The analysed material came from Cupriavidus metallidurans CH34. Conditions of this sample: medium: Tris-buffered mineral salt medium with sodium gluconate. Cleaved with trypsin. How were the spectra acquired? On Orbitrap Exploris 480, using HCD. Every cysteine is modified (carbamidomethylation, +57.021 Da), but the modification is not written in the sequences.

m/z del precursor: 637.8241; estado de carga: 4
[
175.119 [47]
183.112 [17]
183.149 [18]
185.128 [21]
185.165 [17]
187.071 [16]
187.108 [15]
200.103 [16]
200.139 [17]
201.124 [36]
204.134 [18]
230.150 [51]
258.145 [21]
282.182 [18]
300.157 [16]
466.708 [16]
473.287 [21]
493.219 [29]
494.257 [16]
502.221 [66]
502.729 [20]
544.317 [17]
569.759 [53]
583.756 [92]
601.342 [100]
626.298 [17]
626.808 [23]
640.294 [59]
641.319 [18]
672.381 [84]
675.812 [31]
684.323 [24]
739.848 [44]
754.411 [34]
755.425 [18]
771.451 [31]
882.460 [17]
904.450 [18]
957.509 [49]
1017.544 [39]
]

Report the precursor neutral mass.
Evaluating 4 × (m/z − 1.00728) gives 2547.267 Da.

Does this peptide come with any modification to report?
Yes. Modification list: oxidation on M6.

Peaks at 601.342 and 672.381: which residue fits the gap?
The difference is 71.039, which corresponds to alanine (A), residue mass 71.037.

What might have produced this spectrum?
RFHEGM[+15.9949]GTAYLAQIGEVAGAALNR
Chance of being right: 0.99

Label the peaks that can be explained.
y1 (175.12); int(LA) (185.13); int(EG) (187.07); int(AQ) (200.10); int(IGE) (300.16); b8++ (466.71); y4 (473.29); b9-H2O++ (493.22); b9++ (502.22); y5 (544.32); b10++ (583.76); y6 (601.34); b17+++ (626.30); b11++ (640.29); y7 (672.38); b12++ (675.81); b13++ (739.85); y8-NH3 (754.41); y8 (771.45); y10 (957.51)

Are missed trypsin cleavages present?
Number missed: 1, directly after R1.